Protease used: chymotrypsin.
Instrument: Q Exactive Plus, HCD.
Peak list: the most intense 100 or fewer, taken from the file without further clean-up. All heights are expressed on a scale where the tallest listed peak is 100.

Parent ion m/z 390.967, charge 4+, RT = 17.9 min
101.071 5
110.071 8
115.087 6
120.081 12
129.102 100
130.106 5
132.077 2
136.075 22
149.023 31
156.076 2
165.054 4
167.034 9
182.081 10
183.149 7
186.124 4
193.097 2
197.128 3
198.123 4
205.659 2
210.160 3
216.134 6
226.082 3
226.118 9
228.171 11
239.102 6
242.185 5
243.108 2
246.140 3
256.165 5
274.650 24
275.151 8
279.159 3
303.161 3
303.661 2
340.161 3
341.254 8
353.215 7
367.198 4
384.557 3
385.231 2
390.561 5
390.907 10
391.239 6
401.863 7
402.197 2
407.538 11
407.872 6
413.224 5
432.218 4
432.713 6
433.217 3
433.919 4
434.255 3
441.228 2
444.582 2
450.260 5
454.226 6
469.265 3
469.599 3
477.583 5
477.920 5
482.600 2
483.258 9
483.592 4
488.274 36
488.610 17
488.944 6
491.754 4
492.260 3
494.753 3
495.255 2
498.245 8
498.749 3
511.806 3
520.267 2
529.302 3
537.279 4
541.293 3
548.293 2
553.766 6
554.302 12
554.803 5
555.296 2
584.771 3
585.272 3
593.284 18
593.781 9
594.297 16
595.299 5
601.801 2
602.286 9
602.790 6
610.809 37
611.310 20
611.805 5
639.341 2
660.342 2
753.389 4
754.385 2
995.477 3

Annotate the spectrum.
mz,ion
182.081,y1 +Y
239.102,y2 +G
367.198,y3 +K
454.226,y4 +S
639.341,y6 +GK
753.389,y7 +N
441.228,y8++ +Q
995.477,y9 +N
498.245,y9++
610.809,y11++ +PQ
407.538,y11+++
660.342,y12++ +V
483.258,y13+++ +K
242.185,b2 +IK
341.254,b3 +V
432.218,y8-H2O++
432.713,y8-NH3++
553.766,y10-NH3++
601.801,y11-H2O++
602.286,y11-NH3++
340.161,internal PQN
101.071,Imm-Q
136.075,Imm-Y
407.872,y11+++ isotope
433.217,y8-NH3++ isotope
483.592,y13+++ isotope
498.749,y9++ isotope
602.790,y11-NH3++ isotope
611.310,y11++ isotope

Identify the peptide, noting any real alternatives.
IKVPQNQNGKSKGY (very strong, 99%)

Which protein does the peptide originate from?
Nucleolin (NCL, P19338), residues 512 to 525.

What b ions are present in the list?
b2 and b3.

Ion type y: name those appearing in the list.
y1, y2, y3, y4, y6, y7, y8, y9, y11, y12 and y13.